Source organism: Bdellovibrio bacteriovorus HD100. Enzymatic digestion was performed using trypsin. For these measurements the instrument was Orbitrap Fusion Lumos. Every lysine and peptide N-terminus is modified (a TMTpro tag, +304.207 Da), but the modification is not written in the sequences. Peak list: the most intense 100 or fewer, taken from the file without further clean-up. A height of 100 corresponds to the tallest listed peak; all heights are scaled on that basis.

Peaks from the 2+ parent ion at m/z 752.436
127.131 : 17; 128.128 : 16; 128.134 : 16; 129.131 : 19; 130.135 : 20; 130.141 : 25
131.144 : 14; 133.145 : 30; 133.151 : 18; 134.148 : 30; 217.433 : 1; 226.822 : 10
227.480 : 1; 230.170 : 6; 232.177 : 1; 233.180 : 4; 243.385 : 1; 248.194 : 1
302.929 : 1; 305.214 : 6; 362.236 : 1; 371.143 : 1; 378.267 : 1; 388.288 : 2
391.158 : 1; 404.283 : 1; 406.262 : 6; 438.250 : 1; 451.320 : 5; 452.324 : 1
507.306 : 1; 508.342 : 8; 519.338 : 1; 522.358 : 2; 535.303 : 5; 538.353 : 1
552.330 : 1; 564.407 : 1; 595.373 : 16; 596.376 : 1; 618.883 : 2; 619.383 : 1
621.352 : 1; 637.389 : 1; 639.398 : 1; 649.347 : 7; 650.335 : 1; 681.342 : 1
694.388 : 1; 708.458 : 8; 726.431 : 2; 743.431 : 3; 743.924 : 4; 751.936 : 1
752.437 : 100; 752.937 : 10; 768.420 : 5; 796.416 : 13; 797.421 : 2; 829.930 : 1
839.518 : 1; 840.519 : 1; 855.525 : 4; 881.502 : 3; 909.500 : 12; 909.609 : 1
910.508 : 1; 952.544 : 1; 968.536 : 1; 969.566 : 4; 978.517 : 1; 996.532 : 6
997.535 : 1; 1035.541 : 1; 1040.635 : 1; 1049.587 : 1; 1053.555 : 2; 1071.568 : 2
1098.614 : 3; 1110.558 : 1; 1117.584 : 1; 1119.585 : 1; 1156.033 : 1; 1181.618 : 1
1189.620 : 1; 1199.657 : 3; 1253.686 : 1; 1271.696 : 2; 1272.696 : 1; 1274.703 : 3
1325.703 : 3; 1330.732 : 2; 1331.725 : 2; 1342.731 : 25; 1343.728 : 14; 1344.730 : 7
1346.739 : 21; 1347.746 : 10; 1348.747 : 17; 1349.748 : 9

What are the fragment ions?
y1 +K	451.320
y2 +G	508.342
y3 +S	595.373
y4 +L	708.458
y5 +F	855.525
y6 +N	969.566
y7 +E	1098.614
b1 +T	406.262
b2 +E	535.303
b3 +N	649.347
b4 +F	796.416
b5 +L	909.500
b6 +S	996.532
b7 +G	1053.555
y6-NH3	952.544
b6-H2O	978.517
b7-H2O	1035.541
a1	378.267
a2	507.306
a3	621.352
a4	768.420
a5	881.502
a6	968.536
prec-H2O++	743.431
prec-NH3++	743.924
prec++	752.437
ENF internal	391.158
tag ion	305.214
reporter ion	127.131
reporter ion	128.128
reporter ion	128.134
reporter ion	129.131
reporter ion	130.135
reporter ion	130.141
reporter ion	131.144
reporter ion	133.145
reporter ion	133.151
reporter ion	134.148
y1 isotope	452.324
y3 isotope	596.376
prec++ isotope	752.937
b4 isotope	797.421
b5 isotope	910.508
b6 isotope	997.535

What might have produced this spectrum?
TENFLSGK (99%)

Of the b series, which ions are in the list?
b1, b2, b3, b4, b5, b6 and b7.

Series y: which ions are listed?
y1, y2, y3, y4, y5, y6 and y7.

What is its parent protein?
Histidine--tRNA ligase (hisS, P60913), residues 355 to 362.

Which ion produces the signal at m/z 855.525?
mz=855.525; ion=y5; description=the last 5 residues (FLSGK), charge 1+